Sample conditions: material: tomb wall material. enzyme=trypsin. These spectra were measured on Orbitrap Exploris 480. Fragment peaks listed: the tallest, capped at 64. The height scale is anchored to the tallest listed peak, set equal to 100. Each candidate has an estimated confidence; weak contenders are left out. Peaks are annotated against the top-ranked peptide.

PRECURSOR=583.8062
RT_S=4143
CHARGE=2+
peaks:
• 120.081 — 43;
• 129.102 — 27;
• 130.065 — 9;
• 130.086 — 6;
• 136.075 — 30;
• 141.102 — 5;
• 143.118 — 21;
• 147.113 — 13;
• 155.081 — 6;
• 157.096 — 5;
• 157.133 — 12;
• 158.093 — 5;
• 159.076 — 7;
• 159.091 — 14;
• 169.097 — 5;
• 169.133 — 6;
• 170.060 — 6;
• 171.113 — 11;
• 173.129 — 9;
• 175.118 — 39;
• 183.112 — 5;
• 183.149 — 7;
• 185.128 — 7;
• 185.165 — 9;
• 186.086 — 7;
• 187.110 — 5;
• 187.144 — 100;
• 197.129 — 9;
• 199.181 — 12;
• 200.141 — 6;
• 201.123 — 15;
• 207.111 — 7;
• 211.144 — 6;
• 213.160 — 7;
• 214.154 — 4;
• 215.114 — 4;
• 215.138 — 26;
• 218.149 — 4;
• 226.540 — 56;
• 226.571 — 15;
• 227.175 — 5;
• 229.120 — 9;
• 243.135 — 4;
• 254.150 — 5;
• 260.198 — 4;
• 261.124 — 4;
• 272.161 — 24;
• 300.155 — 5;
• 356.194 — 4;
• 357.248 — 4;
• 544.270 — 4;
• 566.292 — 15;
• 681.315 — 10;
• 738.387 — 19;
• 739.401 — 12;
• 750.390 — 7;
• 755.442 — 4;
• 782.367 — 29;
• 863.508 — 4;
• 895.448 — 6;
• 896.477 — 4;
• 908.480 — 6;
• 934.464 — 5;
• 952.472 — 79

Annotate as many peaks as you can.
{"136.08": "immonium Y", "143.12": "internal LG-CO", "158.09": "y1-NH3", "171.11": "internal LG", "175.12": "y1", "187.14": "a2", "197.13": "b2-H2O", "201.12": "internal LD-CO", "215.14": "b2", "229.12": "internal LD", "254.15": "b3-H2O", "272.16": "b3", "566.29": "y4", "681.32": "y5", "782.37": "y6", "895.45": "y7", "934.46": "y8-H2O", "952.47": "y8"}

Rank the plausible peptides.
TLGLTDYLDR
Estimated confidence: high
Other candidates: none

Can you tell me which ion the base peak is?
m/z 187.144 = a2; the first 2 residues (TL), charge 1+, minus CO.